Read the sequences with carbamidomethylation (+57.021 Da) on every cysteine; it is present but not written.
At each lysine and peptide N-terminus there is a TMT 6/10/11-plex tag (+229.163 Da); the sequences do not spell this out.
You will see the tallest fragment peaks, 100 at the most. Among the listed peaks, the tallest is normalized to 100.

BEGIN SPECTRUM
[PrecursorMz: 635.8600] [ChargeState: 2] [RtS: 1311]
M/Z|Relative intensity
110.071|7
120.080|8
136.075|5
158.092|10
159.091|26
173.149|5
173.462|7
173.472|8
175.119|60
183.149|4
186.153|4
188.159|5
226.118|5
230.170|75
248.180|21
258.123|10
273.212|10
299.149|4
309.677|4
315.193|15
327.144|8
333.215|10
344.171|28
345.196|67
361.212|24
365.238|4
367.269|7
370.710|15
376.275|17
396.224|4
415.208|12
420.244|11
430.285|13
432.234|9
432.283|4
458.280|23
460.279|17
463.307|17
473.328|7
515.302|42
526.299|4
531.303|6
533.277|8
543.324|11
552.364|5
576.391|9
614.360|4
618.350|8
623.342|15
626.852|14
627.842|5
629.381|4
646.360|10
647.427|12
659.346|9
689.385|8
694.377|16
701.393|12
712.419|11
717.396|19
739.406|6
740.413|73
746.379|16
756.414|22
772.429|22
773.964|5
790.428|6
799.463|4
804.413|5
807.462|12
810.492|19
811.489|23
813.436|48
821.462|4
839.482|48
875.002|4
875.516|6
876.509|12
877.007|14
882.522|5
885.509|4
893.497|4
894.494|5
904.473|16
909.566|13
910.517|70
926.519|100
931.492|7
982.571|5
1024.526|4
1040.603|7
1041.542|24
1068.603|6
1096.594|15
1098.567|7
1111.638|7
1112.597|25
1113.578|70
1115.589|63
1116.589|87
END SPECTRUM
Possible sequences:
1. DLGPQVAWR [confident, 99%]
Modified residues: only the fixed ones
Formula: C55[13C]4H92N15[15N]O15
Precursor error: +1.7 ppm
Share of listed intensity explained: 48%
Protein's organism: Chaetomium thermophilum
Precursor neutral mass: 1269.705 Da
Ion assignments:
y1-NH3 158.09
immonium W 159.09
y1 175.12
PQ internal 226.12
tag ion 230.17
AW internal 258.12
y2-NH3 344.17
b1 345.20
LGPQ internal 396.22
y3-NH3 415.21
a2 430.29
y3 432.23
b2 458.28
b3 515.30
y4 531.30
p-H2O++ 626.85
a5 712.42
b5 740.41
y6 756.41
a6 811.49
y7 813.44
b6 839.48
a7 882.52
b7-NH3 893.50
b7 910.52
y8 926.52
a8 1068.60
b8 1096.59

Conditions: The sample was prepared from Thermochaetoides thermophila. The sample: strain: CGMCC 3.17990; material: mycelium; medium: CCM medium; time: 3 days growth; temperature: 30, 50 and 55 °C mixed in one TMT set; fraction: 9. enzyme=trypsin. The fragmentation method was HCD, and the measurements were made on Q Exactive Plus.